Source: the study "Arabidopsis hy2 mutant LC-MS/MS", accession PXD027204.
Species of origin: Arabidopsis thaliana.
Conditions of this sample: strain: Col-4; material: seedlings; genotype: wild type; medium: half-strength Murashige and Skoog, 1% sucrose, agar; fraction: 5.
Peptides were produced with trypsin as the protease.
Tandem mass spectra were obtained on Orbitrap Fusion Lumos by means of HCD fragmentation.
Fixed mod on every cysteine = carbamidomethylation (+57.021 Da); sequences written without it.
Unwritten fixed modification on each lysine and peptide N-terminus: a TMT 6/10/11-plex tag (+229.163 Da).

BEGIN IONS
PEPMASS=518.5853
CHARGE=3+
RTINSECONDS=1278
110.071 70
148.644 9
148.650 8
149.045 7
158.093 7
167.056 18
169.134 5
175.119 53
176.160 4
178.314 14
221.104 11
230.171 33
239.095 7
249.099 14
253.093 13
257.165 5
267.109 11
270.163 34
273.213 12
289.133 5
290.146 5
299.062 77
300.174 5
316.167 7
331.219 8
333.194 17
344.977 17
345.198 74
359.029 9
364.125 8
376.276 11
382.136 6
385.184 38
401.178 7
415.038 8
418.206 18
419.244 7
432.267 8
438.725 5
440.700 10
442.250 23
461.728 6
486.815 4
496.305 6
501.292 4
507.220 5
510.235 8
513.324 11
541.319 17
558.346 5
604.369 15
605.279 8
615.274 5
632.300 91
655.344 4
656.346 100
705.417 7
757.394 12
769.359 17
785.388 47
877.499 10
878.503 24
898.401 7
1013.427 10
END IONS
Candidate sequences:
1. DPVDEHDVQDR | 99%
Modified residues: only the fixed ones | Calculated mass: 1552.7321 Da | Precursor mass error: +1.3 ppm | Backbone bonds with an ion: 9 of 10 | Residues whose order the peaks leave open: D7-V8
Peak labels: 656.35 = b_4 | 632.30 = y_5 | 345.20 = b_1 | 110.07 = imm(H) | 175.12 = y_1 | 785.39 = b_5 | 385.18 = y_6++ | 230.17 = whole tag | 442.25 = b_2 | 418.21 = y_3 | 541.32 = b_3 | 769.36 = y_6 | 249.10 = internal EH-H2O | 253.09 = internal HD | 757.39 = a_5 | 267.11 = internal EH | 513.32 = a_3 | 1013.43 = y_8 | 440.70 = y_7-H2O++ | 605.28 = y_10++ | 364.13 = internal DEH-H2O | 510.24 = b_7-H2O++ | 158.09 = y_1-NH3 | 401.18 = y_3-NH3 | 898.40 = y_7 | 461.73 = b_6++ | 382.14 = internal DEH | 615.27 = y_5-NH3 | 290.15 = y_2 | 507.22 = y_8++